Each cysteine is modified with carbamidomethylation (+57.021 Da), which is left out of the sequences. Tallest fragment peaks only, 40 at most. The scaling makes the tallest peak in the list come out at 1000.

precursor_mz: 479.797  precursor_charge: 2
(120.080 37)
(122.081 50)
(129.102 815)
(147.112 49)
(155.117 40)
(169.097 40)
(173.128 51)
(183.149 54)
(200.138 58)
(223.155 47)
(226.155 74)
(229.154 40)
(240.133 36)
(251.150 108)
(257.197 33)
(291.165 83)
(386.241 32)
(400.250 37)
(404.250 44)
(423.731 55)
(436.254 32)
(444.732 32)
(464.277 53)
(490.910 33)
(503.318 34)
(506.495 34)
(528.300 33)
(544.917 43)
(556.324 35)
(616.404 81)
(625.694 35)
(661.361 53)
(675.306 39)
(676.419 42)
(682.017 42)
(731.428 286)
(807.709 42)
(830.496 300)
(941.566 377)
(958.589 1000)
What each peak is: 147.112 -> y1 +K, 291.165 -> y3 +SG, 404.250 -> y4 +L, 503.318 -> y5 +V, 616.404 -> y6 +L, 731.428 -> y7 +D, 830.496 -> y8 +V, 129.102 -> y1-H2O, 386.241 -> y4-H2O, 958.589 -> precursor
Suggested sequence: KVDLVLSGK, probability 0.90
Calculated monoisotopic mass: 957.5859 Da; Share of listed intensity explained: 62%; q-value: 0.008; From protein: G protein-regulated inducer of neurite outgrowth 1 (GPRIN1, Q7Z2K8); Observed mass: 957.579 Da

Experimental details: The sample material stems from Homo sapiens. Protease digestion: not performed. What were the spectra measured on? Orbitrap Fusion Lumos.